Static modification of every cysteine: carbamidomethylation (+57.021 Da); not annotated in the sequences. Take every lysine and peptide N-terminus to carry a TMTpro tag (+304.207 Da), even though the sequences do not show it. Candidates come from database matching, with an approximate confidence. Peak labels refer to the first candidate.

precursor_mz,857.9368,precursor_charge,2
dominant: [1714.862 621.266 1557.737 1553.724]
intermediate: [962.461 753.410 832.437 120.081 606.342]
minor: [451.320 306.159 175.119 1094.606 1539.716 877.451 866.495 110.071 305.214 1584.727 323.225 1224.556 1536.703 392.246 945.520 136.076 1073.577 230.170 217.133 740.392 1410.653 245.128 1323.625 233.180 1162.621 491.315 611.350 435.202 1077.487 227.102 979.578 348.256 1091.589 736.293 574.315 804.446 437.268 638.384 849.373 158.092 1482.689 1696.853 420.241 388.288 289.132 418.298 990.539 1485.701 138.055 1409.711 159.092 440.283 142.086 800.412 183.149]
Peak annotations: y1 at 175.119, y2 at 306.159, y3 at 435.202, y5 at 621.266, y6 at 736.293, y7 at 849.373, y8 at 962.461, y9 at 1077.487, y10 at 1224.556, y11 at 1323.625, b1 at 392.246, b2 at 491.315, b3 at 638.384, b4 at 753.410, b5 at 866.495, b6 at 979.578, b7 at 1094.606, b10 at 1409.711, y1-NH3 at 158.092, y2-NH3 at 289.132, precursor at 1714.862, Imm-F at 120.081, whole tag at 305.214
Top hit: SVFDILDGEEMR [99%]
Modified residues: only the fixed ones; Formula: C68[13C]7H120N16[15N]2O25S; Theoretical neutral mass: 1713.8568 Da; Bonds covered: 10 of 11; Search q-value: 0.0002; Organism: Rattus norvegicus; Precursor neutral mass: 1713.859 Da

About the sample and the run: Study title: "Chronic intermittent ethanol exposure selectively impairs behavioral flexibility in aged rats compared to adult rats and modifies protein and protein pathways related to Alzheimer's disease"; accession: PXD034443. The material is from Rattus norvegicus. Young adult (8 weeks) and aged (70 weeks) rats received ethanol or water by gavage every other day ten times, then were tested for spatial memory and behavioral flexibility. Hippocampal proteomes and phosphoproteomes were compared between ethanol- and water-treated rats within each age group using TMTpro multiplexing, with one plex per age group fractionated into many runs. The sample: material: hippocampus; time: aged (70 weeks old at start); tmt mix: ethanol gavage and water gavage rats; fraction: 21. Proteins were proteolysed with trypsin. Which instrument? Q Exactive HF.